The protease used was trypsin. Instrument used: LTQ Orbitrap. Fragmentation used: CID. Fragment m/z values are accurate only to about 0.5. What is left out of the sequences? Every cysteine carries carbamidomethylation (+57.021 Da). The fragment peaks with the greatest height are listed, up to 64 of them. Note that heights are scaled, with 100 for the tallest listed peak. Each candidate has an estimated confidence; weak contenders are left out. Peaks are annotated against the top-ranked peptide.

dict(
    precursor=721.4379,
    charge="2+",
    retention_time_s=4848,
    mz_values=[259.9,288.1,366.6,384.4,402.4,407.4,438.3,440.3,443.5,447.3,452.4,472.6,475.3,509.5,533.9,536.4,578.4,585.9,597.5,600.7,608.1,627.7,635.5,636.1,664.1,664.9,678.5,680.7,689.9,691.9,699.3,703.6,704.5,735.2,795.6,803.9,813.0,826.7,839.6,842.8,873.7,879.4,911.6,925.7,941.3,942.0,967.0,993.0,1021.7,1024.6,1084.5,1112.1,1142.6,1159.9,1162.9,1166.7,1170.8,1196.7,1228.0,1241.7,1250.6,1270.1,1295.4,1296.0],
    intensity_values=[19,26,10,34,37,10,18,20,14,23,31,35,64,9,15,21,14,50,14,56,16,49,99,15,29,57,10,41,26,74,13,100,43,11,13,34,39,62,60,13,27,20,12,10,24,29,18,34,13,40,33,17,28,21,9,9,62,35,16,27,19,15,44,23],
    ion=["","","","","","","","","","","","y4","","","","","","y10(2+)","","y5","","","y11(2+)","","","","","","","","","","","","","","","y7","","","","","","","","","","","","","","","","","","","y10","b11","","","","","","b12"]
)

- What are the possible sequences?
  TAVNDDILKLLVK
Conf.: 0.99

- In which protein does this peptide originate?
  Glucose-6-phosphate isomerase (pgi, B5ZNS9, Rhizobium leguminosarum), residues 48 to 60.

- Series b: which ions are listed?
  b11 and b12.

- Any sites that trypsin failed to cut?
  Count: 1. Location: after K9.